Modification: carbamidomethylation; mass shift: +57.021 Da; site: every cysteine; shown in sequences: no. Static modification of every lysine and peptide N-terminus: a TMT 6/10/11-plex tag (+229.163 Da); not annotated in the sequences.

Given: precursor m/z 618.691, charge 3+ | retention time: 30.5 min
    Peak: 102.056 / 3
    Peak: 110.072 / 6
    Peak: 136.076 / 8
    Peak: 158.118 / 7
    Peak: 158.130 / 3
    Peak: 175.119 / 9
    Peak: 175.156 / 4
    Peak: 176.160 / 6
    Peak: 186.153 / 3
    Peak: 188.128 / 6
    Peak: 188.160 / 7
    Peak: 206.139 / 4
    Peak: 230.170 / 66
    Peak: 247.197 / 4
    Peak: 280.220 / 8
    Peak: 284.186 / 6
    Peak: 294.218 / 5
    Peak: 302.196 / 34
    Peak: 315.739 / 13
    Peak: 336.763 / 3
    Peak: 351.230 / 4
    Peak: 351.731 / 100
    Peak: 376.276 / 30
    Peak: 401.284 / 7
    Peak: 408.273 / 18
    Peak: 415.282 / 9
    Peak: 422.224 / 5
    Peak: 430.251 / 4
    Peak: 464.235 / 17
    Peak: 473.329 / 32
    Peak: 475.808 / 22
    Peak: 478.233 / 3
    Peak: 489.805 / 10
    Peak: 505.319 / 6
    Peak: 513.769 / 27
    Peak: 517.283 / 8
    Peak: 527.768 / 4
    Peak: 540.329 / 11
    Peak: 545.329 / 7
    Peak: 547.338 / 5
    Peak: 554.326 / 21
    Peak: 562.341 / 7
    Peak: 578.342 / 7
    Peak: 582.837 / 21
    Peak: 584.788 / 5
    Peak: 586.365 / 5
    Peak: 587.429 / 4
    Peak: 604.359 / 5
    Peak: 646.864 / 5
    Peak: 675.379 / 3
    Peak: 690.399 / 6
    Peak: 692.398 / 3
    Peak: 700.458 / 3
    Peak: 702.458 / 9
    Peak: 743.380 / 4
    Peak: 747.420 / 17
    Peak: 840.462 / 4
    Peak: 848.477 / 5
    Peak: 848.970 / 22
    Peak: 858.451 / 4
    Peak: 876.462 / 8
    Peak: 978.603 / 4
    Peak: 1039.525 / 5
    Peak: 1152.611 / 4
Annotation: 351.731 b2++; 230.170 whole tag; 376.276 y1; 554.326 b5++; 582.837 b6++; 408.273 b3++; 747.420 y6; 489.805 b4++; 702.458 b2; 136.076 imm(Y); 876.462 y7; 562.341 y3; 690.399 y5; 505.319 y2; 294.218 b1++; 1039.525 y8; 646.864 b8++; 1152.611 y9; 587.429 b1; 858.451 y7-H2O; 978.603 b4; 102.056 imm(E); 675.379 b9++
Suggested sequence: KDLYEGAGGEK
Confidence in the match: very high, 99%
Monoisotopic mass: 1853.0503 Da
Share of listed intensity explained: 51%
Source protein: Cardiomyopathy-associated protein 5 (Cmya5, E9QLJ0)
Protein positions: 2809-2819
Taxon: Mus musculus
Observed mass: 1853.051 Da
Termini: one end was not made by the enzyme

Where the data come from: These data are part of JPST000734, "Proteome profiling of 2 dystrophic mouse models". This sample is of Mus musculus origin. Experimental condition: strain: C57BL/6 background; material: tibialis anterior muscle; health: mixed: healthy and Duchenne muscular dystrophy models; multiplexed genotypes: wild type, mdx, mdx52 (3 mice each); fraction: IEF fraction 66. Proteins were digested with trypsin. Mass spectrometer: Q Exactive. Fragmentation method: HCD.